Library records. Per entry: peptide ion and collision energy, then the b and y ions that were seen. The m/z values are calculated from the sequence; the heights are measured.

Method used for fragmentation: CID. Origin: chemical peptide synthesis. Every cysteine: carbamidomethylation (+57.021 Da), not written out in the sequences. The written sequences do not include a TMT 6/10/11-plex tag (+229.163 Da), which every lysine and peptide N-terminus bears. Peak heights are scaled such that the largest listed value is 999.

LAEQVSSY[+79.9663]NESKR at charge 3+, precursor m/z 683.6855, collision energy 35
266.692 55 y2++
310.208 277 y3++
343.254 277 b1
374.729 111 y4++
414.291 222 b2
431.751 111 y5++
543.334 444 b3
553.266 55 y6++
596.782 166 y7++
619.409 111 y3
640.298 555 y8++
671.393 999 b4
770.461 444 b5
818.383 111 y11++
853.901 666 y12++
857.493 222 b6
862.494 55 y5
937.969 666 b12++
944.525 55 b7
1279.588 55 y8
1430.640 111 b10

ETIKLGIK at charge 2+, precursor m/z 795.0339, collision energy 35
359.213 208 b1
376.276 708 y1
460.260 291 b2
465.805 83 b4++
489.360 166 y2
508.865 166 y5++
522.347 83 b5++
546.381 874 y3
550.858 208 b6++
565.407 166 y6++
573.345 250 b3
607.400 333 b7++
615.931 999 y7++
659.465 749 y4
930.602 833 b4
1016.723 583 y5
1043.687 666 b5
1100.708 375 b6
1129.807 250 y6
1213.792 666 b7
1230.855 416 y7

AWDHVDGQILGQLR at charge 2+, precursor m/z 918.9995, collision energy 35
301.207 75 b1
473.283 50 y4
487.287 75 b2
505.748 75 b7++
569.778 100 b8++
586.367 50 y5
602.314 774 b3
626.320 50 b9++
682.862 25 b10++
699.451 50 y6
711.372 50 b11++
739.372 175 b4
775.402 50 b12++
831.944 25 b13++
838.441 100 b5
884.531 999 y8
953.468 624 b6
999.558 200 y9
1098.627 125 y10
1138.548 50 b8
1235.686 774 y11
1251.632 50 b9
1350.712 100 y12
1364.716 50 b10
1536.792 75 y13
1662.880 50 b13

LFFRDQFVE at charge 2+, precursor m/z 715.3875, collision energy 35
247.129 30 y2
343.254 130 b1
397.196 50 y6++
454.763 619 b5++
490.323 150 b2
518.792 200 b6++
522.256 30 y4
592.327 629 b7++
637.283 150 y5
641.861 999 b8++
793.384 80 y6
908.519 210 b5
940.452 150 y7
1036.578 50 b6
1087.521 390 y8
1183.646 120 b7
1282.715 30 b8

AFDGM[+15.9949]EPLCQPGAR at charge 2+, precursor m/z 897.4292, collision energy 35
301.207 60 b1
400.230 80 y4
401.205 10 y7++
448.276 80 b2
449.732 10 y8++
528.289 30 y5
563.303 999 b3
620.324 40 b4
688.320 40 y6
767.360 30 b5
801.404 10 y7
898.456 120 y8
1027.499 60 y9
1106.539 30 b8
1174.534 10 y10
1231.556 500 y11
1266.570 30 b9
1346.583 40 y12
1394.628 70 b10
1493.651 40 y13
1619.740 20 b13

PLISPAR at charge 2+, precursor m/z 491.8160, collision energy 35
175.119 420 y1
246.156 10 y2
327.223 70 b1
343.209 140 y3
430.241 300 y4
440.307 420 b2
543.325 290 y5
553.391 719 b3
640.423 999 b4
656.409 190 y6
737.476 30 b5
808.513 809 b6